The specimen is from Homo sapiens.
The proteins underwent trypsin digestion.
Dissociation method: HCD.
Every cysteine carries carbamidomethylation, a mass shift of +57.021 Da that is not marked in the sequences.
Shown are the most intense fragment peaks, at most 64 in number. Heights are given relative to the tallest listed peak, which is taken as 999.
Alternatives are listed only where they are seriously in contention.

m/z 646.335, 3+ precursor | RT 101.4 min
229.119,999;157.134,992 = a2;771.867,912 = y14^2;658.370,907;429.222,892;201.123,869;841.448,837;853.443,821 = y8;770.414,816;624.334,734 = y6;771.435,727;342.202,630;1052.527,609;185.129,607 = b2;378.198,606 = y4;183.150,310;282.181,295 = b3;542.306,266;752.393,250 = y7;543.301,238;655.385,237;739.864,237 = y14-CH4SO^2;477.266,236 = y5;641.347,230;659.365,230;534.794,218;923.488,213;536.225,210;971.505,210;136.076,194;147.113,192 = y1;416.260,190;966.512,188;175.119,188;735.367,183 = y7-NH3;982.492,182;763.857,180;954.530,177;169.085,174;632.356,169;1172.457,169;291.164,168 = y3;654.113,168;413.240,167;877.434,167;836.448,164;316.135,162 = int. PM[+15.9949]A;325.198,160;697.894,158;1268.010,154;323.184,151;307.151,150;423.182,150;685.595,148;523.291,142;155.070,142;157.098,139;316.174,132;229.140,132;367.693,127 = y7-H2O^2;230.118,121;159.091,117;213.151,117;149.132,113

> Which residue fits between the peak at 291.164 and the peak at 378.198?
Observed difference: 87.034. Matching residue: serine (S). Residue mass: 87.032.

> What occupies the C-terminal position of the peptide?
K, lysine.

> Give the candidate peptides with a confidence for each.
ALPLPM[+15.9949]ACTLTQFVSGSK
Probability correct: 99%

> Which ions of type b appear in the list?
b2 and b3.

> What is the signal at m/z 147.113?
The identity of the m/z 147.113 peak is y1: the last residue (K), charge 1+.